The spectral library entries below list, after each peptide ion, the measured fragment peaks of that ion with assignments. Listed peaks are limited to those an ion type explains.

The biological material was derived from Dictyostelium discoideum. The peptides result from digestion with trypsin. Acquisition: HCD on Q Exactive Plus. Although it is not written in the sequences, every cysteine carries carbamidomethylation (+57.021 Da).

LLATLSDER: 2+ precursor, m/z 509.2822
-----
158.092:0.10 (y1-NH3)
175.119:0.40 (y1)
199.181:0.76 (a2)
227.176:0.54 (b2)
287.135:0.07 (y2-NH3)
298.214:0.08 (b3)
304.162:0.42 (y2)
399.261:0.07 (b4)
500.273:0.22 (prec-H2O^2)
506.220:0.24 (y4)
619.304:0.16 (y5)
720.351:0.34 (y6)
773.383:0.08 (y7-H2O)
791.389:1.00 (y7)
904.478:0.09 (y8)
-----
Conf.: firm, 99%

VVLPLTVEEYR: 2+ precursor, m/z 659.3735
-----
136.076:0.28 (Imm-Y)
158.093:0.04 (y1-NH3)
171.149:0.59 (a2)
173.129:0.05 (TV-CO internal)
175.118:0.18 (y1)
183.149:0.30 (LP-CO internal)
197.128:0.03 (LT-H2O internal)
199.144:0.81 (b2)
201.123:0.12 (TV internal)
211.144:0.19 (LP internal)
215.139:0.06 (LT internal)
229.119:0.03 (VE internal)
312.228:0.25 (b3)
321.156:0.03 (y2-NH3)
338.182:0.15 (y2)
494.762:0.06 (y8-H2O^2)
503.763:0.45 (y8^2)
560.304:0.36 (y9^2)
596.269:0.14 (y4)
695.334:0.07 (y5)
796.388:0.27 (y6)
909.473:0.13 (y7)
1006.520:1.00 (y8)
1119.598:0.23 (y9)
-----
Conf.: firm, 99%

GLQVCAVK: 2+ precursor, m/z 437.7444
-----
129.102:0.30 (y1-H2O)
130.086:0.20 (y1-NH3)
133.043:0.09 (Imm-C(cam))
143.118:1.00 (a2)
147.113:0.33 (y1)
171.113:0.39 (b2)
200.139:0.06 (QV-CO internal)
204.080:0.02 (CA-CO internal)
228.134:0.06 (QV internal)
232.075:0.09 (CA internal)
246.181:0.13 (y2)
260.106:0.05 (VC internal)
299.172:0.14 (b3)
317.219:0.14 (y3)
331.143:0.15 (VCA internal)
352.693:0.24 (y6^2)
388.166:0.03 (QVC internal)
409.234:0.02 (y7^2)
428.736:0.06 (prec-H2O^2)
429.233:0.12 (prec-NH3^2)
430.211:0.02 (VCAV internal)
459.200:0.03 (QVCA internal)
477.249:0.28 (y4)
558.272:0.02 (b5)
576.318:0.47 (y5)
687.350:0.21 (y6-NH3)
704.376:0.59 (y6)
728.379:0.02 (b7)
-----
Conf.: firm, 99%

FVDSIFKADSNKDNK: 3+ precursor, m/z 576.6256
-----
129.103:0.63 (y1-H2O)
130.086:0.07 (y1-NH3)
147.113:0.15 (y1)
173.128:0.04 (SI-CO internal)
175.070:0.03 (DS-CO internal)
187.071:0.02 (AD internal)
201.122:0.05 (SI internal)
203.065:0.03 (DS internal)
215.102:0.03 (VD internal)
219.149:1.00 (a2)
243.147:0.02 (y2-H2O)
244.129:0.04 (y2-NH3)
247.145:0.26 (b2)
261.156:0.30 (y2)
298.140:0.15 (DSI-H2O internal)
316.149:0.05 (DSI internal)
353.181:0.02 (y6^2)
362.171:0.04 (b3)
376.184:0.04 (y3)
463.218:0.02 (DSIF internal)
501.753:0.02 (y9-NH3^2)
510.259:0.03 (y9^2)
570.620:0.03 (prec-H2O^3)
570.954:0.04 (prec-NH3^3)
583.796:0.05 (y10^2)
584.301:0.05 (y10^2 M+1)
640.337:0.04 (y11^2)
683.853:0.14 (y12^2)
705.357:0.04 (y6)
732.358:0.11 (y13-H2O^2)
732.857:0.13 (y13-NH3^2)
734.352:0.17 (b13^2)
741.366:0.88 (y13^2)
781.896:0.03 (y14-H2O^2)
790.893:0.09 (y14^2)
791.399:0.14 (y14^2 M+1)
820.373:0.03 (y7)
874.401:0.03 (y8-NH3)
891.411:0.22 (y8)
1019.509:0.09 (y9)
1023.512:0.03 (b9)
-----
Conf.: firm, 99%

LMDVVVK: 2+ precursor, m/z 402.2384
-----
129.102:0.18 (y1-H2O)
130.087:0.12 (y1-NH3)
147.113:0.25 (y1)
171.150:0.05 (VV-CO internal)
187.108:0.16 (DV-CO internal)
199.144:0.06 (VV internal)
215.103:0.29 (DV internal)
217.137:0.65 (a2)
219.079:0.03 (MD-CO internal)
228.171:0.05 (y2-H2O)
245.132:0.19 (b2)
246.181:0.30 (y2)
247.075:0.22 (MD internal)
314.171:0.28 (DVV internal)
345.250:0.11 (y3)
346.143:0.27 (MDV internal)
360.158:0.06 (b3)
413.239:0.05 (DVVV internal)
444.317:0.11 (y4)
445.211:0.10 (MDVV internal)
459.226:0.01 (b4)
559.345:1.00 (y5)
690.386:0.62 (y6)
-----
Conf.: firm, 99%